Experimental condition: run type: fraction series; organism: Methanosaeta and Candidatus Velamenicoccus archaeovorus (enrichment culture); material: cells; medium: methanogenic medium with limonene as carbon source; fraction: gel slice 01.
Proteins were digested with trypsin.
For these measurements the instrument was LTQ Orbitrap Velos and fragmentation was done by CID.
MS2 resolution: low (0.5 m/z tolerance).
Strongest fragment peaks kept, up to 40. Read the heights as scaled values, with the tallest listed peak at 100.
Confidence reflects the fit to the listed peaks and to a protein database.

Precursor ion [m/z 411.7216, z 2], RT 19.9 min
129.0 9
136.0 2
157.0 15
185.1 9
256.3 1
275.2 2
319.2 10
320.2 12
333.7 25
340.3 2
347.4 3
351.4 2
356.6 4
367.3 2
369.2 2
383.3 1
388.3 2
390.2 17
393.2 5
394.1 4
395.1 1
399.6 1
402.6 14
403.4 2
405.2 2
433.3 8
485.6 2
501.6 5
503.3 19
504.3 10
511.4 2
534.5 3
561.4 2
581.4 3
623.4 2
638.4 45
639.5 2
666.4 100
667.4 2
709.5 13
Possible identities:
- GVYLAGDK - firm
Elemental formula: C37H59N9O12
Calculated monoisotopic mass: 821.4283 Da
Precursor error: +0.4 ppm
Matched intensity: 67%
Backbone bonds with an ion: 5 of 7
Measured neutral mass: 821.429 Da
Order taken from the database: G1-V2, D7-K8
Assigned peaks:
129.0 9 a2 or y1-H2O
136.0 2 imm. Y
157.0 15 b2
185.1 9 none
256.3 1 none
275.2 2 none
319.2 10 y3
320.2 12 b3
333.7 25 y6^2
340.3 2 none
347.4 3 none
351.4 2 none
356.6 4 none
367.3 2 none
369.2 2 none
383.3 1 none
388.3 2 none
390.2 17 y4
393.2 5 none
394.1 4 none
395.1 1 none
399.6 1 none
402.6 14 p-H2O^2
403.4 2 none
405.2 2 none
433.3 8 b4
485.6 2 none
501.6 5 none
503.3 19 y5
504.3 10 b5
511.4 2 none
534.5 3 none
561.4 2 b6
581.4 3 none
623.4 2 none
638.4 45 none
639.5 2 none
666.4 100 y6
667.4 2 y6 iso1
709.5 13 none